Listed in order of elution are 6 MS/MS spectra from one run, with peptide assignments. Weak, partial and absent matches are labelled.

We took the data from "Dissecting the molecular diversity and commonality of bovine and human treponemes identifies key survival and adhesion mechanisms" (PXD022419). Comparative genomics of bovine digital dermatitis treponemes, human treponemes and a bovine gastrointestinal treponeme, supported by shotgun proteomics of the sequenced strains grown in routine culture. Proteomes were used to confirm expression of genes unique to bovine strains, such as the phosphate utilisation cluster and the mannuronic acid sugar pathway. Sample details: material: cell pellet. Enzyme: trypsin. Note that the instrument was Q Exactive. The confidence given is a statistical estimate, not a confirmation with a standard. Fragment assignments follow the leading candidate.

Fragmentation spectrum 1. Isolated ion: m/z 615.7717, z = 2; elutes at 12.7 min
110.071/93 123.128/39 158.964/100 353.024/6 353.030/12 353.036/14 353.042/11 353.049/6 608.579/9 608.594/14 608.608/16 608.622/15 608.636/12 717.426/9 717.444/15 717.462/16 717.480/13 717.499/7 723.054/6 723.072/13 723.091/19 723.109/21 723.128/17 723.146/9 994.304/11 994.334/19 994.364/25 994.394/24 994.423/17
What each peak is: 994.394 [y8] | 110.071 [H immonium]
Top hit: VHSHGQDC(cam)YK (55%)
Neutral mass: 1229.529 Da

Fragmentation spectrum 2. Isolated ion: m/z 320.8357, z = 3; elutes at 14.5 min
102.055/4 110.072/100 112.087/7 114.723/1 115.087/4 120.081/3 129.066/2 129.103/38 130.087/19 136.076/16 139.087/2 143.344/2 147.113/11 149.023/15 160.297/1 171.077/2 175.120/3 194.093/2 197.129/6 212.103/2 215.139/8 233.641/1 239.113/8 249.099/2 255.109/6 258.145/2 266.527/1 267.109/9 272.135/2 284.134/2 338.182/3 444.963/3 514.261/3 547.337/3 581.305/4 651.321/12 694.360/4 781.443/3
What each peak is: 147.113 [y1] | 233.641 [y3^2+] | 581.305 [y4] | 267.109 [b2] | 651.321 [b5] | 129.103 [y1-H2O] | 130.087 [y1-NH3] | 249.099 [b2-H2O] | 239.113 [a2] | 272.135 [DR internal] | 514.261 [EIDR internal] | 102.055 [E immonium] | 110.072 [H immonium] | 112.087 [R-NH3 immonium] | 136.076 [Y immonium]
Top hit: HEIDRYK (80%)
Neutral mass: 959.485 Da

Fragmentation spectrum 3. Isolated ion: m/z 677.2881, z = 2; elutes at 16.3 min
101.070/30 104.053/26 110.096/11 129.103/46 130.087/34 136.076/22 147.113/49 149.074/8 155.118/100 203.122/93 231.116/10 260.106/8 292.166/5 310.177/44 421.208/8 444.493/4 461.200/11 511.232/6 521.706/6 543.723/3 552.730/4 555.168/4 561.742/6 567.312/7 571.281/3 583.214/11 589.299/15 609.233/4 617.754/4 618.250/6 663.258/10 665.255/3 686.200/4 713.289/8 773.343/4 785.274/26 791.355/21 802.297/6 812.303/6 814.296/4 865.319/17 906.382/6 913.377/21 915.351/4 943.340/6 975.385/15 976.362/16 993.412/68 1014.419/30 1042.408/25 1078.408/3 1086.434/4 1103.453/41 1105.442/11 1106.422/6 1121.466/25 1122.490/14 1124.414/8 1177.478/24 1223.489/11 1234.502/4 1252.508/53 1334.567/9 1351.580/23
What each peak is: 147.113 [y1] | 310.177 [y2] | 915.351 [b7] | 129.103 [y1-H2O] | 130.087 [y1-NH3] | 292.166 [y2-H2O] | 421.208 [y3-H2O] | 136.076 [Y immonium]
Top hit: C(cam)DYSFEIEYK (40%)
Neutral mass: 1352.562 Da

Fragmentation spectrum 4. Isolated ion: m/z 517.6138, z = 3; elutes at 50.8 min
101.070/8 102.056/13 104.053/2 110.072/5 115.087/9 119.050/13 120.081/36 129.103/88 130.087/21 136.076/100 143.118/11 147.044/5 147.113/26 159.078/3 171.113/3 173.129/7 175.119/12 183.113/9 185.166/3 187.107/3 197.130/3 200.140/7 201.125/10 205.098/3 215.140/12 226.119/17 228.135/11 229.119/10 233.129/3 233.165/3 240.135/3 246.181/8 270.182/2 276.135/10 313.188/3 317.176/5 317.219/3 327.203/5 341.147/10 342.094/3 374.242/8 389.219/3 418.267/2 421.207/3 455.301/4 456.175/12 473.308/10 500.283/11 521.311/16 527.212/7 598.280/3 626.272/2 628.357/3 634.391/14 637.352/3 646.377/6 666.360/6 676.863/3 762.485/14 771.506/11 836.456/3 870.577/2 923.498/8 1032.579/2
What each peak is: 147.113 [y1] | 246.181 [y2] | 317.219 [y3] | 374.242 [y4] | 521.311 [y5] | 634.391 [y6] | 762.485 [y7] | 129.103 [y1-H2O] | 130.087 [y1-NH3] | 637.352 [y12-NH3^2+] | 233.129 [a2] | 228.135 [GAV internal] | 276.135 [FGA internal] | 341.147 [PQD internal] | 389.219 [LFGA internal] | 456.175 [PQDD internal] | 527.212 [PQDDA internal] | 101.070 [Q immonium] | 120.081 [F immonium] | 136.076 [Y immonium]
Top hit: YPQDDAVKLFGAVK (99%)
Modified residues: none
Neutral mass: 1549.820 Da

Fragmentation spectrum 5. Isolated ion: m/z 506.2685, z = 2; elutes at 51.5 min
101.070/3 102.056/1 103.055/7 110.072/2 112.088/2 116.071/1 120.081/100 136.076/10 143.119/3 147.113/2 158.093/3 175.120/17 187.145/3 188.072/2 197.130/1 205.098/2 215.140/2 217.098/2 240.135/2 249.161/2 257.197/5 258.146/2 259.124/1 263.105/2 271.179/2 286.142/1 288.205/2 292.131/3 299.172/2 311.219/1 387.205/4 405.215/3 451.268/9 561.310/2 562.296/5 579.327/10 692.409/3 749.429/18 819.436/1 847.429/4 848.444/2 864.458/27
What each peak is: 175.120 [y1] | 288.205 [y2] | 258.146 [b3] | 405.215 [b4] | 158.093 [y1-NH3] | 271.179 [y2-NH3] | 240.135 [b3-H2O] | 387.205 [b4-H2O] | 143.119 [a2] | 205.098 [FG internal] | 263.105 [DF internal] | 292.131 [SFG internal] | 112.088 [R-NH3 immonium] | 120.081 [F immonium]
Top hit: AVSFGDFIR (45%)
Neutral mass: 1010.522 Da

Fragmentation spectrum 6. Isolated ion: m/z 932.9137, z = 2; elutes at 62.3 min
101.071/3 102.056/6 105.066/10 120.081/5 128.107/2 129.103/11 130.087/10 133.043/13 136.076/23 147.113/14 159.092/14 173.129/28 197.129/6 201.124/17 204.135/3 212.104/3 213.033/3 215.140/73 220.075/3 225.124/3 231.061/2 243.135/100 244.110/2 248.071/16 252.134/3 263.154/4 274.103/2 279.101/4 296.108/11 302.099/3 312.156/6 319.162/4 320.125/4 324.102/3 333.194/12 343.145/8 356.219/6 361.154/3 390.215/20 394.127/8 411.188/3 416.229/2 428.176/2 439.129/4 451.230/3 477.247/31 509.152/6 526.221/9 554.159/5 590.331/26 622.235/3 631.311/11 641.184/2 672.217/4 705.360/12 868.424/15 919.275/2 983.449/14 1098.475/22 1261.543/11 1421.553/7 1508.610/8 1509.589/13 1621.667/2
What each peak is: -
Top hit: unknown
Neutral mass: 1863.813 Da
Several fragments fit a peptide of similar m/z: IEISC(cam)YDDYDLSGWK, 2+, precursor 932.41. Ions: 147.113 [y1] | 243.135 [b2] | 333.194 [y2] | 356.219 [b3] | 390.215 [y3] | 477.247 [y4] | 590.331 [y5] | 705.360 [y6] | 868.424 [y7] | 983.449 [y8] | 1098.475 [y9] | 1261.543 [y10] | 1508.610 [y12]